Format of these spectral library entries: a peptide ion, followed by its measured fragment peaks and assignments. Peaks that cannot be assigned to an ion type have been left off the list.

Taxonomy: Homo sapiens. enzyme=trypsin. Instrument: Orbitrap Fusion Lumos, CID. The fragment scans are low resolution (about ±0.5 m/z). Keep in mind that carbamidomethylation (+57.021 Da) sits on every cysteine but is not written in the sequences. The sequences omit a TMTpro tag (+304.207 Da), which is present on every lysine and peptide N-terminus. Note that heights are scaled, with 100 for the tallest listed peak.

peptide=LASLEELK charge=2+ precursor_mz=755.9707
1. (747.15 100) p-H2O++
2. (451.42 98) y(1)+
3. (1093.64 57) y(7)+
4. (1060.76 52) b(7)+
5. (418.39 52) b(1)+
6. (818.65 46) b(5)+
7. (693.40 45) y(3)+
8. (1022.62 41) y(6)+
9. (489.46 36) b(2)+
10. (947.58 36) b(6)+
11. (564.43 36) y(2)+
12. (689.59 29) b(4)+
13. (822.45 27) y(4)+
14. (576.40 23) b(3)+
15. (452.33 17) y(1)+ isotope
16. (390.38 13) a(1)+
17. (565.60 11) y(2)+ isotope
18. (948.74 11) b(6)+ isotope
19. (823.47 11) y(4)+ isotope
Probability correct: 99%

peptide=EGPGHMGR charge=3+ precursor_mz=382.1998
1. (376.36 100) p-H2O+++
2. (356.31 94) y(7)++
3. (250.77 70) y(4)++
4. (363.18 68) y(3)+
5. (391.82 59) b(5)++
6. (175.19 51) y(1)+
7. (645.36 43) b(4)+
8. (434.30 38) b(1)+
9. (327.73 27) y(6)++
10. (232.14 23) y(2)+
11. (457.54 22) b(6)++
Probability correct: 99%